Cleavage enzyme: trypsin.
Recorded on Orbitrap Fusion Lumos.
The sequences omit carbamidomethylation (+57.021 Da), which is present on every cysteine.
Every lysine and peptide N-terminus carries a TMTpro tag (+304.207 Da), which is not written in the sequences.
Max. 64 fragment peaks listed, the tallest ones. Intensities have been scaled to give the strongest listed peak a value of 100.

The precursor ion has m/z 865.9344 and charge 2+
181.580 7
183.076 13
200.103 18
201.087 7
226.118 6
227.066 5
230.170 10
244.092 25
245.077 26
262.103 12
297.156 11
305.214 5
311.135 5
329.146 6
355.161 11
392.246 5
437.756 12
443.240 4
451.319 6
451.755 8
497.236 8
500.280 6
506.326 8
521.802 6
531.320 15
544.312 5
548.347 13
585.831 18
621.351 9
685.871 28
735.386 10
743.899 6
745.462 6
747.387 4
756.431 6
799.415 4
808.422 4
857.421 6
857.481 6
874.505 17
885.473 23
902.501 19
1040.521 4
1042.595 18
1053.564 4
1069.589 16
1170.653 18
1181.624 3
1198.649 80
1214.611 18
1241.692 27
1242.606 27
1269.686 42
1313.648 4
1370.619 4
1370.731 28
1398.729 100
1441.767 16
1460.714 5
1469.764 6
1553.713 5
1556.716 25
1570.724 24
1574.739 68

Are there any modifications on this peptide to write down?
No, there is none to report.

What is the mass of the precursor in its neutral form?
1729.854 Da, calculated as (m/z − 1.00728) × 2.

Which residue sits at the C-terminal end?
D, that is, aspartate.

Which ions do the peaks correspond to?
y2: 262.103
b1: 392.246
b2: 548.347
b5: 902.501
b6 2+: 500.280
b8: 1198.649
b9: 1269.686
b10: 1398.729
b11: 1469.764
b11 2+: 735.386
b12 2+: 799.415
y2-H2O: 244.092
y2-NH3: 245.077
b2-NH3: 531.320
b4-NH3: 756.431
b5-NH3: 885.473
b7-NH3: 1053.564
b8-NH3: 1181.624
a5: 874.505
a8: 1170.653
a9: 1241.692
a10: 1370.731
a11: 1441.767
parent-NH3 2+: 857.421
internal AE-H2O: 183.076
internal AQ: 200.103
internal AE: 201.087
internal PQ: 226.118
internal PAQ: 297.156
internal QAE-H2O: 311.135
internal QAE: 329.146
internal PQE: 355.161
internal PAQAE: 497.236
cleaved tag: 305.214

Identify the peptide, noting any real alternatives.
SRPQEPAQAEAQD - high, 99%

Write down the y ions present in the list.
y2.

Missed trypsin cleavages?
None.